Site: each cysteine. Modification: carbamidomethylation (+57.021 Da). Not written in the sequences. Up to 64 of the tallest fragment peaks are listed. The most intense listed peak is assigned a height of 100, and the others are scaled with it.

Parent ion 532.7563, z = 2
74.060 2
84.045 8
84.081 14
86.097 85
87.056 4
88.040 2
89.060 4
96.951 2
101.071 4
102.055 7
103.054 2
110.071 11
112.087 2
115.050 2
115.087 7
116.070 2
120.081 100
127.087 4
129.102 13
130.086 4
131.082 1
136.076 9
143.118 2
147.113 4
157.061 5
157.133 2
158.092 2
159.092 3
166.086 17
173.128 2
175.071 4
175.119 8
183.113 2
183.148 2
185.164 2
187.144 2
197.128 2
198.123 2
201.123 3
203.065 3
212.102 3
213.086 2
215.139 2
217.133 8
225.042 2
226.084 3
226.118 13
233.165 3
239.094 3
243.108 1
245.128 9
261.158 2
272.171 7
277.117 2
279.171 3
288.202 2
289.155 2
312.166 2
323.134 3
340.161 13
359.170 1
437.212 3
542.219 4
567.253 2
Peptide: SDPQNPFIF
Assignment confidence: 0.30
Other candidates: none in contention
Precursor neutral mass: 1063.498 Da
Annotation: {"y1": 166.086, "y2": 279.171, "b2": 203.065, "b5": 542.219, "y2-H2O": 261.158, "a2": 175.071, "int PQ-CO": 198.123, "int NP": 212.102, "int DP": 213.086, "int PF-CO": 217.133, "int PQ": 226.118, "int QN": 243.108, "int PF": 245.128, "int PQN": 340.161, "int NPF": 359.170, "int PQNP": 437.212, "Imm-Q-NH3": 84.045, "Imm-L/I": 86.097, "Imm-N": 87.056, "Imm-D": 88.040, "Imm-Q": 101.071, "Imm-F": 120.081}

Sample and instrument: Digestion was done with trypsin. How were the ions fragmented? By HCD.